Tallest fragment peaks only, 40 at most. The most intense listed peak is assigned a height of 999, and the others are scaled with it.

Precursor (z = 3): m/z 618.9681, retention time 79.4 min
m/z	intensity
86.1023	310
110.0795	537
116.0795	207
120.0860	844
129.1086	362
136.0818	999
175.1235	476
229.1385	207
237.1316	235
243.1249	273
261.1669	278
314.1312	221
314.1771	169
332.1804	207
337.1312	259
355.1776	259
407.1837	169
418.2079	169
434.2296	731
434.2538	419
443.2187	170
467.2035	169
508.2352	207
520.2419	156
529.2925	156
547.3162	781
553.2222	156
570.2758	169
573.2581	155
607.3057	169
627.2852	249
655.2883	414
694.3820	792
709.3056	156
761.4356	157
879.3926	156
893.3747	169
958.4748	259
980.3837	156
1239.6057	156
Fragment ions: 175.1235 (y1 +R); 434.2296 (y4 +STA); 547.3162 (y5 +L); 694.3820 (y6 +F); 958.4748 (y8 +TY); 655.2883 (b7); 229.1385 (y2-NH3); 529.2925 (y5-H2O); 1239.6057 (y11-H2O); 879.3926 (b9-H2O); 627.2852 (a7)
Candidates:
#1 STSNAHGIETYFLSTAR	90%
Formula: C80H123N23O28; Calculated monoisotopic mass: 1853.8908 Da; Mass error: -4.5 ppm; Explained intensity: 36%; Precursor neutral mass: 1853.882 Da; Residues whose order the peaks leave open: S1-G7, I8-E9, T10-Y11, S14-A16

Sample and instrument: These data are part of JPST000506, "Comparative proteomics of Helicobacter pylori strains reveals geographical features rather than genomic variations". Peptides were produced with trypsin as the protease.